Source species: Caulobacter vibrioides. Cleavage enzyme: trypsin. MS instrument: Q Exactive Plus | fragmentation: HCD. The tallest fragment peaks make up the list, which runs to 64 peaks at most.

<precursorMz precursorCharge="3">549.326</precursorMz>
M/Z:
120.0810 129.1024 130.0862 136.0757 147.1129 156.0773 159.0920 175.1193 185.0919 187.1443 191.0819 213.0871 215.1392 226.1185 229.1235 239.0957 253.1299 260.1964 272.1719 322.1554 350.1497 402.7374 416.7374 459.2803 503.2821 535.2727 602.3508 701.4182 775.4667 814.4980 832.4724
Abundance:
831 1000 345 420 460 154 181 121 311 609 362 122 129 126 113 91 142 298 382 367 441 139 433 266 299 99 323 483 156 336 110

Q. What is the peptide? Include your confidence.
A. PDKQLLHIVVGGELK
Probability correct: 0.99
Alternatives: n/a

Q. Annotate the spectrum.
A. {"147.1129": "y1", "260.1964": "y2", "503.2821": "y5", "602.3508": "y6", "701.4182": "y7", "814.4980": "y8", "213.0871": "b2", "832.4724": "b7", "416.7374": "b7^2", "129.1024": "y1-H2O", "130.0862": "y1-NH3", "226.1185": "b4-H2O^2", "185.0919": "a2"}